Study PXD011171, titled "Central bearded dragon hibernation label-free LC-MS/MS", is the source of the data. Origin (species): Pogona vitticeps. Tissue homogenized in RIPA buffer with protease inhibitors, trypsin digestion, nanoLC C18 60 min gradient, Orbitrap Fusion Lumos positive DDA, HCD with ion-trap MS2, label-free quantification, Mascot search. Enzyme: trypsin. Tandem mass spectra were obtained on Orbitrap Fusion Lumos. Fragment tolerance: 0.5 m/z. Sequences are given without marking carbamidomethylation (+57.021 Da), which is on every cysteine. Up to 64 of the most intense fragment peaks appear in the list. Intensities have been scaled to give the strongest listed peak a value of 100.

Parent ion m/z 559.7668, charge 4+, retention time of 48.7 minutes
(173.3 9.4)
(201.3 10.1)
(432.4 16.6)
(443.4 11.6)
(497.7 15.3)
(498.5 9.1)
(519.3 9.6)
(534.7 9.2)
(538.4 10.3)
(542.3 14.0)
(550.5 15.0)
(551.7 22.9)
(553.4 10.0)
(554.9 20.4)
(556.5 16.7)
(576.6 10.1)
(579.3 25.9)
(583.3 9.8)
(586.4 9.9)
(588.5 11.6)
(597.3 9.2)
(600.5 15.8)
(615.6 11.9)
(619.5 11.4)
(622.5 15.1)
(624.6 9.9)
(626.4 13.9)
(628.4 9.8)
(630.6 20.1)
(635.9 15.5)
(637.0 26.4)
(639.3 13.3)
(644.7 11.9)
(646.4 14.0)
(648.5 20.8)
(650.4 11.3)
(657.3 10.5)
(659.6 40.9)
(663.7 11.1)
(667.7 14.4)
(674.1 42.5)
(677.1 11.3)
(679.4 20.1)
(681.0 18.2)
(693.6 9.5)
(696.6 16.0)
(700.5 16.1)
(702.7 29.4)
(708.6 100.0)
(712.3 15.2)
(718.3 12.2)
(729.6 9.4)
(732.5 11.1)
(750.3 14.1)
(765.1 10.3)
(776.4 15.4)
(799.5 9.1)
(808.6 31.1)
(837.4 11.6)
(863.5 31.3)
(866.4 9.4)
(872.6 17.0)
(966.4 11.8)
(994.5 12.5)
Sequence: LSEYKSELEYMSQEEKSR
Chance of being right: 0.98
Modifications: none | Chemical formula: C95H150N24O36S | Monoisotopic mass: 2235.0365 Da | Error: +0.7 ppm | Share of listed intensity explained: 30% | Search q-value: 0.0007 | Organism: Pogona vitticeps | Order not fixed by the main ion series: L1-S2, E3-Y4, L8-E9, E15-R18
Ion assignments: 173.3 [a(2)] | 201.3 [b(2)] | 519.3 [y(4)] | 579.3 [y(9)++] | 648.5 [y(5)] | 700.5 [y(11)++] | 708.6 [b(6) or y(17)+++] | 765.1 [y(12)++] | 776.4 [y(6)] | 808.6 [y(13)++] | 837.4 [b(7)] | 863.5 [y(7)] | 872.6 [y(14)++] | 994.5 [y(8)]